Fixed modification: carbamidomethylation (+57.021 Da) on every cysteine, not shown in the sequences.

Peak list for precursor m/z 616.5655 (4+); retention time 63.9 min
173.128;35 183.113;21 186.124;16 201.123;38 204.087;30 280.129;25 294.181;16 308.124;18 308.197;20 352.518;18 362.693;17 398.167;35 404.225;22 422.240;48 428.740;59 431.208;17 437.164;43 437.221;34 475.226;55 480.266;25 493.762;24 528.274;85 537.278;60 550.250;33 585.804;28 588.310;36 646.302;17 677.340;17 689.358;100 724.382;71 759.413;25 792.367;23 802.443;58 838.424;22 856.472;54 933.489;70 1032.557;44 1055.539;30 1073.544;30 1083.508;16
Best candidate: SNHAHVLNLSPPLNMNPFWFK
Chance of being right: 99%
PTMs: none | Chemical formula: C115H167N31O28S | Precursor error: +0.5 ppm | Intensity explained: 39% | Cleavages seen: 10 of 20 | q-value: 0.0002 | Source protein: Hydroxysteroid dehydrogenase-like protein 2 (PSYICH_LOCUS8619, A0A9P0GF12) | Protein positions: 142-162 | Organism: Psylliodes chrysocephalus | Measured neutral mass: 2462.233 Da | Residues the ladder does not order: S1-V6, L7-N8, P12-L13, N14-M15, P17-F18, F20-K21
Labelled peaks:
173.128;35[unknown] 183.113;21[unknown] 186.124;16[unknown] 201.123;38[unknown] 204.087;30[unknown] 280.129;25[unknown] 294.181;16[y2] 308.124;18[unknown] 308.197;20[int PPL] 352.518;18[unknown] 362.693;17[y5^2] 398.167;35[unknown] 404.225;22[unknown] 422.240;48[int PPLN] 428.740;59[unknown] 431.208;17[int PFW] 437.164;43[unknown] 437.221;34[b8^2] 475.226;55[unknown] 480.266;25[y3] 493.762;24[b9^2] 528.274;85[b10-H2O^2] 537.278;60[b10^2] 550.250;33[unknown] 585.804;28[b11^2] 588.310;36[unknown] 646.302;17[b6] 677.340;17[unknown] 689.358;100[unknown] 724.382;71[y5] 759.413;25[unknown] 792.367;23[unknown] 802.443;58[unknown] 838.424;22[y6] 856.472;54[unknown] 933.489;70[unknown] 1032.557;44[unknown] 1055.539;30[b10-H2O] 1073.544;30[b10] 1083.508;16[y8]

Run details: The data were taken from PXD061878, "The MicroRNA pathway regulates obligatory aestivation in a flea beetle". Sample source (organism): Psylliodes chrysocephalus. The sample: material: whole body, adult females (pool of 4). Digestion of the proteins employed trypsin. Instrument: Q Exactive, HCD.